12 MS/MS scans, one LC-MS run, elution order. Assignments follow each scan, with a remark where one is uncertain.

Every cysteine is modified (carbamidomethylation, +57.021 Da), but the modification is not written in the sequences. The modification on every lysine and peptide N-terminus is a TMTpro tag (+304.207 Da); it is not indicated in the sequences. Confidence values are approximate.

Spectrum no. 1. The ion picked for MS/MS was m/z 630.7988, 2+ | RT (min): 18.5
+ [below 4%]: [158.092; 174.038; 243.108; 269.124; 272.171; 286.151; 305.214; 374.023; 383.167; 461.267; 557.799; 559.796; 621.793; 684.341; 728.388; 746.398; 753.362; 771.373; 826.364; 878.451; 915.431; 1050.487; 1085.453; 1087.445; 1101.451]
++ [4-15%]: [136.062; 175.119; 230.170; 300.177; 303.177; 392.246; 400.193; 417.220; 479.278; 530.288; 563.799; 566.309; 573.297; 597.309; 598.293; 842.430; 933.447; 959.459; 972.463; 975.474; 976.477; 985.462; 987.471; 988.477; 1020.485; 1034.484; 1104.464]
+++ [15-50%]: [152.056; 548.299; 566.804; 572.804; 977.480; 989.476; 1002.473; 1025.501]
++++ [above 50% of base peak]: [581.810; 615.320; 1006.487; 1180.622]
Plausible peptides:
  SSS(+79.97)PTNQR (confidence 99%)
Elemental formula: C41[13C]7H83N14[15N]2O21P; Calculated mass: 1259.5832 Da; Protein: YEATS domain-containing protein 2 (Yeats2, Q3TUF7); Species: Mus musculus
Assigned peaks: y1-NH3 158.092; y1 175.119; y2-NH3 286.151; y2 303.177; cleaved tag 305.214; b1 392.246; y3-NH3 400.193; y3 417.220; b2-H2O 461.267; b2 479.278; b3-H3PO4 548.299; precursor-H3PO4^2 581.810; y5-H2O 597.309; y5-NH3 598.293; y5 615.320; precursor-H2O^2 621.793; y6-H3PO4 684.341; b5-H3PO4 746.398; y7-H3PO4 771.373; b5-H2O 826.364

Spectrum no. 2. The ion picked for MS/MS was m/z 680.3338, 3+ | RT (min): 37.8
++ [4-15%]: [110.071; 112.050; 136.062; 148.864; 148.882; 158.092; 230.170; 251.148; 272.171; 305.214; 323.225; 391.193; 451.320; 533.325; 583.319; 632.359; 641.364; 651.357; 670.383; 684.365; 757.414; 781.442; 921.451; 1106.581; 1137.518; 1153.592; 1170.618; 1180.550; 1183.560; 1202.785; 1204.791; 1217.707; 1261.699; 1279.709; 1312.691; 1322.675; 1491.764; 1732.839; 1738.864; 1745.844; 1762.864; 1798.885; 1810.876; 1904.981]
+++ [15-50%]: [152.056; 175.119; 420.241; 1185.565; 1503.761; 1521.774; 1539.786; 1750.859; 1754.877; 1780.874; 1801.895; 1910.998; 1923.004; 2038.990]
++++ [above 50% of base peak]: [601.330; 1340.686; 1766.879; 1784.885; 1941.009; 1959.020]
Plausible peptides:
  DLHSQERST(+79.97)PLSER (confidence 95%)
Elemental formula: C75[13C]7H137N24[15N]2O32P; Calculated mass: 2037.9805 Da; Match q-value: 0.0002
Assigned peaks: H immonium 110.071; y1-NH3 158.092; y1 175.119; cleaved tag 305.214; y3 391.193; b1 420.241; b2 533.325; y5-H2O 583.319; y5 601.330; b3 670.383; y6-H3PO4 684.365; b4 757.414; b7-NH3 1153.592; b7 1170.618; b9-H3PO4 1340.686; y13-H3PO4 1521.774; precursor 2038.990

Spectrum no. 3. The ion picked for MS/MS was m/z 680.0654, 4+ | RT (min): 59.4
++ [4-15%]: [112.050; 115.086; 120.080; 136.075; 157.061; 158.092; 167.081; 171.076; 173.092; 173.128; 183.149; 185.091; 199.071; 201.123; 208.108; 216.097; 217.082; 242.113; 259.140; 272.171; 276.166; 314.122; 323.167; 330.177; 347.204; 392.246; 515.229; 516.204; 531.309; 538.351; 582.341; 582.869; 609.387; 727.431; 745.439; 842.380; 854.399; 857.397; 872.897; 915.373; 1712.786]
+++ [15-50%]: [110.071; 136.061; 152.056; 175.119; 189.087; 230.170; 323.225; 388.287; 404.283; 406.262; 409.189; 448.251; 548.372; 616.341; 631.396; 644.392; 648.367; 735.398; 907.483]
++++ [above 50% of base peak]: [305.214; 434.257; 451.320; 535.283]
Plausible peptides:
  EPLTMHS(+79.97)DREDDTASISTATR (confidence 90%)
  EPLT(+79.97)MHSDREDDTASISTATR (confidence 5%)
Elemental formula: C101[13C]7H179N30[15N]2O45PS; Calculated mass: 2716.2336 Da; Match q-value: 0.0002; Protein: Kin of IRRE-like protein 1 (Kirrel1, Q80W68); Species: Mus musculus
Assigned peaks for the leading candidate: H immonium 110.071; y1-NH3 158.092; internal ST-H2O 171.076; internal TA 173.092; internal SI-CO 173.128; y1 175.119; internal ST 189.087; internal DT-H2O 199.071; internal SI 201.123; internal DT 217.082; y2-NH3 259.140; y2 276.166; cleaved tag 305.214; y3-NH3 330.177; y3 347.204; a1 406.262; b1 434.257; y4 448.251; internal DRED 516.204; b2 531.309; y5 535.283; b3 644.392; y6 648.367; b4-H2O 727.431; y7 735.398; b4 745.439; y9 907.483; b12-H3PO4 1712.786

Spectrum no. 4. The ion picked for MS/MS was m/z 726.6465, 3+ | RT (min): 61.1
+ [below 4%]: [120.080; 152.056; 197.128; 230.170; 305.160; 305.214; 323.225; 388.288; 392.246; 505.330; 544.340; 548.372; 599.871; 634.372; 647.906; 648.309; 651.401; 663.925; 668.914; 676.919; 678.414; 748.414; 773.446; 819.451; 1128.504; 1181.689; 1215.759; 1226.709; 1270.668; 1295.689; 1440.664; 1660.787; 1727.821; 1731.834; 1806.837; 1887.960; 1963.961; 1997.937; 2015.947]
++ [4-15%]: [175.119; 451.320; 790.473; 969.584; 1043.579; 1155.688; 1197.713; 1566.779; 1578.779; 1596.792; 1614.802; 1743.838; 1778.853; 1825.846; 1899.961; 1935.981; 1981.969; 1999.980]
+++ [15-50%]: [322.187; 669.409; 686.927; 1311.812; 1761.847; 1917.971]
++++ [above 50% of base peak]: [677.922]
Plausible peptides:
  SLERPSS(+79.97)S(+79.97)ASM(+15.99)AGDFR (confidence 25%)
  SLERPSS(+79.97)SAS(+79.97)M(+15.99)AGDFR (confidence 20%)
  SLERPS(+79.97)SS(+79.97)ASM(+15.99)AGDFR (confidence 15%)
  SLERPS(+79.97)SSAS(+79.97)M(+15.99)AGDFR (confidence 15%)
Assigned peaks for the leading candidate: F immonium 120.080; y1 175.119; y2-NH3 305.160; cleaved tag 305.214; y2 322.187; b1 392.246; b2 505.330; b3 634.372; y6-CH4SO 648.309; b4-NH3 773.446; b4 790.473; b7-H3PO4 1043.579

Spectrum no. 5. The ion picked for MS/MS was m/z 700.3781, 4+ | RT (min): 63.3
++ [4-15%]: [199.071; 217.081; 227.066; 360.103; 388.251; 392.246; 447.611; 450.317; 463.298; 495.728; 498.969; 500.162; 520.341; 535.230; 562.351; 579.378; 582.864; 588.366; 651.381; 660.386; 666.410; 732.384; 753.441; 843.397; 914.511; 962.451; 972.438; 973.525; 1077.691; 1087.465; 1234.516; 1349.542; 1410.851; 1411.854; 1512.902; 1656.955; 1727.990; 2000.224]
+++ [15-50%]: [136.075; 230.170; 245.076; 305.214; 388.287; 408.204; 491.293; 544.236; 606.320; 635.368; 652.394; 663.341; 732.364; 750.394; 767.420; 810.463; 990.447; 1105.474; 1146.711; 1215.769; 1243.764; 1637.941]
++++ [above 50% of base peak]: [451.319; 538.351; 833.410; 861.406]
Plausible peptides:
  SPVGKS(+79.97)PPATGSAYGSSQK (confidence 60%)
  SPVGKSPPATGS(+79.97)AYGSSQK (confidence 20%)
  SPVGKSPPAT(+79.97)GSAYGSSQK (confidence 15%)
Protein: Thyroid hormone receptor-associated protein 3 (Thrap3, Q569Z6); Species: Mus musculus
Assigned peaks for the leading candidate: Y immonium 136.075; cleaved tag 305.214; b1 392.246; y1 451.319; y2-NH3 562.351; y2 579.378; b3 588.366; y3 666.410; y4 753.441; y5 810.463; y14^2 861.406; y6 973.525; b5 1077.691; b6-H3PO4 1146.711; b7-H3PO4 1243.764; b9-H3PO4 1411.854; b10-H3PO4 1512.902; b12-H3PO4 1656.955; b13-H3PO4 1727.990

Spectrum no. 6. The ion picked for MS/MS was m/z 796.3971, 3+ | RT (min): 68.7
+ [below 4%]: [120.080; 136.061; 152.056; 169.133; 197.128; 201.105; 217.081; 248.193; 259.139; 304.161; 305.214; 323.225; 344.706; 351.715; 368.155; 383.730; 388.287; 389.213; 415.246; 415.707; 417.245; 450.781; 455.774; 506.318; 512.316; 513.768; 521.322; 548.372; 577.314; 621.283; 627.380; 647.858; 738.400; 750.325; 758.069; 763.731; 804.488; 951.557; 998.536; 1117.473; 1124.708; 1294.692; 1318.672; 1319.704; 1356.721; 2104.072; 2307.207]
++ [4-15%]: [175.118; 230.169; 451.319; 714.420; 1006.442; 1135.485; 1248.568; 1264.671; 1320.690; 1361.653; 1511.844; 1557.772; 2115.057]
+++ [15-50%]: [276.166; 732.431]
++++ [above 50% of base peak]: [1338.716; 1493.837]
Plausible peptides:
  RTST(+79.97)PVILEGAQEETDTR (confidence 70%)
  RTS(+79.97)TPVILEGAQEETDTR (confidence 15%)
  RT(+79.97)STPVILEGAQEETDTR (confidence 10%)
Protein: Biorientation of chromosomes in cell division protein 1-like 1 (Bod1l, E9Q6J5); Species: Mus musculus
Assigned peaks for the leading candidate: y1 175.118; y2-NH3 259.139; y2 276.166; cleaved tag 305.214; b5-H3PO4^2 415.246; b4^2 415.707; b6^2 513.768; b7-H3PO4^2 521.322; y5 621.283; b4-H3PO4 732.431; y6 750.325; precursor-H3PO4^3 763.731; y9 1006.442; y10-H2O 1117.473; y10 1135.485; y11 1248.568; y12 1361.653; y14 1557.772

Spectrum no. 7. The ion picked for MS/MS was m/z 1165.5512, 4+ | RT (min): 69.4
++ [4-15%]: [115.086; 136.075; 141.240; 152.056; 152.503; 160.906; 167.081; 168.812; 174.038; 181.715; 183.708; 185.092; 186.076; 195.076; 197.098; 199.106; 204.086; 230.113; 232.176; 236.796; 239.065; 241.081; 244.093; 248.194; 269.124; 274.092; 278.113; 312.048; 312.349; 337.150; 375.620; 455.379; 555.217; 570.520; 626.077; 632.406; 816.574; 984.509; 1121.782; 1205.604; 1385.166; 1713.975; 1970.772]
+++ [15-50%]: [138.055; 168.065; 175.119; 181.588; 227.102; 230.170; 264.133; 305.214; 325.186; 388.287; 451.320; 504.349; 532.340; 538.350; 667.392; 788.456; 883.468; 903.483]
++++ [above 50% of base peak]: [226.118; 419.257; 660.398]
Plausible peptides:
  NIQQDNSEAGTQPQVQTDGQQTSQSPPS(+79.97)PELTSEESK (confidence 30%)
  NIQQDNSEAGTQPQVQTDGQQTSQS(+79.97)PPSPELTSEESK (confidence 30%)
  NIQQDNS(+79.97)EAGTQPQVQTDGQQTSQSPPSPELTSEESK (confidence 15%)
  NIQQDNSEAGTQPQVQTDGQQTS(+79.97)QSPPSPELTSEESK (confidence 5%)
Assigned peaks for the leading candidate: internal AGT 230.113; cleaved tag 305.214; internal PQV 325.186; b1 419.257; y1 451.320; a2 504.349; b2 532.340; y2 538.350; a3 632.406; b3 660.398; y3 667.392; b4 788.456; y5 883.468; b5 903.483; y6 984.509

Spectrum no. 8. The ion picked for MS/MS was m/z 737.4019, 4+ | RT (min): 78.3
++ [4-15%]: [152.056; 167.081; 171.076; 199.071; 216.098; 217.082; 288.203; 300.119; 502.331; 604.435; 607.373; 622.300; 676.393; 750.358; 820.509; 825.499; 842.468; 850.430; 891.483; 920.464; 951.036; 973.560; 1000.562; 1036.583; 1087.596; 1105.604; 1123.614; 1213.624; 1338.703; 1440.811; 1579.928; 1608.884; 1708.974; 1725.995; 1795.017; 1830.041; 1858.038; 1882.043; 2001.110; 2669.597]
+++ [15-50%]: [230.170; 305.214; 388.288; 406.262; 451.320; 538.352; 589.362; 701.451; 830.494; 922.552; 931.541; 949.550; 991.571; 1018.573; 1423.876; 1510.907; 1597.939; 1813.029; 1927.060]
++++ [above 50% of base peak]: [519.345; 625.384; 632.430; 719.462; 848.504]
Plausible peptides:
  TLLSETSSQSSKS(+79.97)PSLSSK (confidence 98%)
Elemental formula: C104[13C]21H216N25[15N]6O46P; Calculated mass: 2945.5780 Da; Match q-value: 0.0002; Protein: Ubiquitin carboxyl-terminal hydrolase 24 (Usp24, B1AY13); Species: Mus musculus
Assigned peaks: internal SE-H2O 199.071; internal SQ 216.098; internal SE 217.082; cleaved tag 305.214; b1 406.262; y1 451.320; b2 519.345; y2 538.352; a3 604.435; y3-H2O 607.373; y3 625.384; b3 632.430; b4-H2O 701.451; b4 719.462; a5 820.509; y5 825.499; b5-H2O 830.494; b5 848.504; y6 922.552; b6-H2O 931.541; b6 949.550; y7-H3PO4 991.571; b7-H2O 1018.573; b7 1036.583; b8-H2O 1105.604; b8 1123.614; b10 1338.703; y8-H3PO4 1423.876; y9-H3PO4 1510.907; y10-H3PO4 1597.939; y9 1608.884; y11-H3PO4 1725.995; y12-H3PO4 1813.029; a12 1830.041; b12 1858.038; b13-H3PO4 1927.060; y14-H3PO4 2001.110

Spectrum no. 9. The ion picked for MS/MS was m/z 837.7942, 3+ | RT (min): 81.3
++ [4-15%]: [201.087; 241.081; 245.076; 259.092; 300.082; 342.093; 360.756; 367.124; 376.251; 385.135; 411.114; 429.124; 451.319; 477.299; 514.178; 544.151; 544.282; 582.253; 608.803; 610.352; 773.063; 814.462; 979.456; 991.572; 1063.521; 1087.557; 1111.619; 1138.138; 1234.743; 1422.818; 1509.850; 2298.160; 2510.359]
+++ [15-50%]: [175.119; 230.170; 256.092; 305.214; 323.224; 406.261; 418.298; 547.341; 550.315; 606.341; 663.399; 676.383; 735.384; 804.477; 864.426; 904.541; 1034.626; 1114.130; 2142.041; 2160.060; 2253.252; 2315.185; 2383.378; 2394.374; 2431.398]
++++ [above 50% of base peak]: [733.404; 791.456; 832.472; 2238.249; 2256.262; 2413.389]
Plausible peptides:
  TGSLQLSSTSIGTSS(+79.97)LKR (confidence 45%)
  TGSLQLSSTSIGTS(+79.97)SLKR (confidence 35%)
  TGSLQLSSTSIGT(+79.97)SSLKR (confidence 15%)
Protein: Cordon-bleu protein-like 1 (Cobll1, Q3UMF0); Species: Mus musculus
Assigned peaks for the leading candidate: y1 175.119; cleaved tag 305.214; y3^2 360.756; b1 406.261; b3 550.315; b4 663.399; b5 791.456; b6 904.541; b7 991.572; y7-H3PO4 1034.626; y9-H3PO4 1234.743; y11-H3PO4 1422.818; y12-H3PO4 1509.850

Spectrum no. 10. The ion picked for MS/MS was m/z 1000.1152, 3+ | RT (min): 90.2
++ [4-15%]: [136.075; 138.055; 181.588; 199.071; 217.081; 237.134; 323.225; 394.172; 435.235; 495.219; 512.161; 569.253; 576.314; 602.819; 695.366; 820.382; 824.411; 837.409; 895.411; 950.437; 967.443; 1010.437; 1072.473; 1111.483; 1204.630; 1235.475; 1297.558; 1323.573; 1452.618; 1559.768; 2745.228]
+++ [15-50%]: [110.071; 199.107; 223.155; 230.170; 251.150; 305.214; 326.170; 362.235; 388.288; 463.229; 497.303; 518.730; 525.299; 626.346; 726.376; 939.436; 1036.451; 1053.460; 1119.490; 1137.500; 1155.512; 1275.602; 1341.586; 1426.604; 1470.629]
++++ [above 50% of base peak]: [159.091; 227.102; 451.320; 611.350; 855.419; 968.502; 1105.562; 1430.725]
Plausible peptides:
  GYTS(+79.97)EDDTWEPEVHLEDCK (confidence 90%)
  GYTSEDDT(+79.97)WEPEVHLEDCK (confidence 5%)
Elemental formula: C114[13C]14H191N26[15N]4O48PS; Calculated mass: 2997.3236 Da; Protein: M-phase phosphoprotein 8 (Mphosph8, Q3TYA6); Species: Mus musculus
Assigned peaks for the leading candidate: H immonium 110.071; Y immonium 136.075; W immonium 159.091; internal DT-H2O 199.071; internal EP-CO 199.107; internal DT 217.081; internal HL-CO 223.155; internal EP 227.102; internal VH 237.134; internal HL 251.150; cleaved tag 305.214; internal PEV 326.170; b1 362.235; y1 451.320; internal PEVH 463.229; internal HLED 495.219; a2 497.303; b2 525.299; internal PEVHL 576.314; y7^2 602.819; y2 611.350; b3 626.346; b4-H3PO4 695.366; y3 726.376; b5-H3PO4 824.411; y4-H2O 837.409; y4 855.419; b6-H3PO4 939.436; y5 968.502; y6 1105.562; b8-H3PO4 1155.512; y7 1204.630; b8-H2O 1235.475; b9-H3PO4 1341.586; y9 1430.725; b10-H3PO4 1470.629; y10 1559.768

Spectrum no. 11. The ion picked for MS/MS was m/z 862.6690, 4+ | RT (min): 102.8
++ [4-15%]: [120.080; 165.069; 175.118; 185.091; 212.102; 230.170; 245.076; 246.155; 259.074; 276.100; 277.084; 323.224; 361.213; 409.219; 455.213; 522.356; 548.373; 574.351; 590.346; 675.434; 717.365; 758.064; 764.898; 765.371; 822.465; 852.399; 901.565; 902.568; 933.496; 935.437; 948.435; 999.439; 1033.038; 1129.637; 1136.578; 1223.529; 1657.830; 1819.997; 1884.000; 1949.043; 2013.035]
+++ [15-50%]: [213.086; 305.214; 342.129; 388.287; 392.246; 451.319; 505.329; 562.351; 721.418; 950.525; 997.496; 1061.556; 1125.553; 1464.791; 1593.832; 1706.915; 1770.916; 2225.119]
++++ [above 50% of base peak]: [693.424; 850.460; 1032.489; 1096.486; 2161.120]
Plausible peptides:
  SLS(+79.97)FEM(+15.99)QPDELLEKPM(+15.99)SPMQYAR (confidence 99%)
Elemental formula: C135[13C]14H238N31[15N]4O49PS3; Calculated mass: 3446.6458 Da; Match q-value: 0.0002; Protein: Influenza virus NS1A-binding protein homolog (Ivns1abp, Q920Q8); Species: Mus musculus
Assigned peaks: F immonium 120.080; y1 175.118; internal SP 185.091; internal PD 213.086; internal DE 245.076; y2 246.155; internal EM(+15.99)-H2O 259.074; internal M(+15.99)Q 276.100; internal EM(+15.99) 277.084; cleaved tag 305.214; internal PDE 342.129; b1 392.246; y3 409.219; internal PDEL 455.213; b2 505.329; internal EK 562.351; b3-H3PO4 574.351; internal LEK 675.434; b4-H3PO4 721.418; y10^2 764.898; y6 765.371; b5-H3PO4 850.460; y7 852.399; y13-H2O^2 933.496; y8-CH4SO 935.437; b5 948.435; b6-H3PO4 997.496; y8 999.439; y9-CH4SO 1032.489; y9 1096.486; b7-H3PO4 1125.553; b7 1223.529; y10-CH4SO 1464.791; y11-CH4SO 1593.832; y11 1657.830; y12-CH4SO 1706.915; y12 1770.916; y13-CH4SO 1819.997; y13 1884.000; y14-CH4SO 1949.043; y14 2013.035; y16-CH4SO 2161.120; y16 2225.119

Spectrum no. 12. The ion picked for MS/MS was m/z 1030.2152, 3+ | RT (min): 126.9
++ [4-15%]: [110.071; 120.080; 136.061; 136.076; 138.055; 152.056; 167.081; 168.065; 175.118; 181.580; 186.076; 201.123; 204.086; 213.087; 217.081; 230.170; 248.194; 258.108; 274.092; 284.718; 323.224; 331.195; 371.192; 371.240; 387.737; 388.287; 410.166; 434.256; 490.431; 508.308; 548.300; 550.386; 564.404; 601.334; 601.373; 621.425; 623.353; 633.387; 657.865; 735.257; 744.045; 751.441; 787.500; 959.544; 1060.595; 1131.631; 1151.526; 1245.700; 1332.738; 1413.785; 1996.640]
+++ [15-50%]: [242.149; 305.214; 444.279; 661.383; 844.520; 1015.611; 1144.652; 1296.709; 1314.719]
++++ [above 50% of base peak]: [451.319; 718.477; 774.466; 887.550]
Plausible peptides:
  ENLILQETSVVESLATDGS(+79.97)PGLK (confidence 99%)
Elemental formula: C119[13C]14H225N28[15N]4O48P; Calculated mass: 3087.6238 Da; Protein: Nonsense-mediated mRNA decay factor SMG7 (Smg7, Q5RJH6); Species: Mus musculus
Assigned peaks: internal SL 201.123; internal ES 217.081; internal LQ 242.149; internal QE 258.108; cleaved tag 305.214; internal LQE 371.192; b1 434.256; y1 451.319; b2 548.300; y2 564.404; y3 621.425; a3 633.387; b3 661.383; y4 718.477; b4 774.466; y5-H3PO4 787.500; y6-H3PO4 844.520; b5 887.550; y7-H3PO4 959.544; b6 1015.611; y8-H3PO4 1060.595; y9-H3PO4 1131.631; b7 1144.652; b8 1245.700; b9-H2O 1314.719; b9 1332.738; b10-H2O 1413.785

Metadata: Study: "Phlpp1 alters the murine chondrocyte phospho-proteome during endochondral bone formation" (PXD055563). The sample comes from Mus musculus. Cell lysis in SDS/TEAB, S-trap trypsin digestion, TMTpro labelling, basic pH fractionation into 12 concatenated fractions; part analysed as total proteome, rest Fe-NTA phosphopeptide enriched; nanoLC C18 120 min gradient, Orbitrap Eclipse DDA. Conditions of this sample: material: chondrocytes; extract: phosphopeptide enriched (Fe-NTA); fraction: 08. The digesting enzyme was trypsin.